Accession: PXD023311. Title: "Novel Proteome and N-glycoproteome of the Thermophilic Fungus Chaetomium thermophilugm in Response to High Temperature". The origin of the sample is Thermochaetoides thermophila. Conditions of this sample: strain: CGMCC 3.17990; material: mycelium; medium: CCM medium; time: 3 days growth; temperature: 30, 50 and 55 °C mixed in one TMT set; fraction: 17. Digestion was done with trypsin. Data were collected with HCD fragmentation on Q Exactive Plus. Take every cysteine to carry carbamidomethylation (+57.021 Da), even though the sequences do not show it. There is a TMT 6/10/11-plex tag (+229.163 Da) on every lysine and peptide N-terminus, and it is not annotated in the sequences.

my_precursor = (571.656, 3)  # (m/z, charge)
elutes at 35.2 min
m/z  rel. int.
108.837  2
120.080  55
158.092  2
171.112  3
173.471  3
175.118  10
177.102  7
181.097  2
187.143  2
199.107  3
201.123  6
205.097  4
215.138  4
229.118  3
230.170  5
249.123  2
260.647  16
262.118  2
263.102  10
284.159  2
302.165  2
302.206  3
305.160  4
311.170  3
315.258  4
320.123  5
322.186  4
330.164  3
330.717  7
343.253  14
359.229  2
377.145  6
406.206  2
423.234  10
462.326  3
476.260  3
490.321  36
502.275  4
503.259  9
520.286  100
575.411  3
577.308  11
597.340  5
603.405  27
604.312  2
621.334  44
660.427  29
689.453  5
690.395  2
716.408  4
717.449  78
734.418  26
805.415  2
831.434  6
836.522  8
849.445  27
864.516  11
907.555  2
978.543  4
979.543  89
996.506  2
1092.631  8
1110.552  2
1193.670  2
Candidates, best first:
  LFLGGFDLTPTFR, near certain
PTMs: only the fixed ones | Cleavages seen: 12 of 12 | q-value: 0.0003 | From protein: Vacuolar protein sorting-associated protein 26-like protein (CTHT_0009750, G0S0E6) | Position in protein: 246-258 | Protein's organism: Chaetomium thermophilum
Ions assigned:
120.080 → imm(F)
158.092 → y1-NH3
171.112 → internal LG
175.118 → y1
177.102 → internal GF-CO
181.097 → internal TP-H2O
187.143 → internal LT-CO
199.107 → internal TP
201.123 → internal DL-CO
205.097 → internal GF
215.138 → internal LT
229.118 → internal DL
230.170 → whole tag
249.123 → internal TF
260.647 → y4++
262.118 → internal GGF
263.102 → internal FD
302.165 → y5-H2O++
305.160 → y2-NH3
311.170 → y5++
315.258 → a1
320.123 → internal GFD
322.186 → y2
330.164 → internal DLT
343.253 → b1
377.145 → internal GGFD
406.206 → y3-NH3
423.234 → y3
462.326 → a2
490.321 → b2
502.275 → y4-H2O
503.259 → y4-NH3
520.286 → y4
575.411 → a3
603.405 → b3
604.312 → y5-NH3
621.334 → y5
660.427 → b4
689.453 → a5
716.408 → y6-H2O
717.449 → b5
734.418 → y6
831.434 → y7-H2O
836.522 → a6
849.445 → y7
864.516 → b6
979.543 → b7
996.506 → y8
1092.631 → b8
1110.552 → y10
1193.670 → b9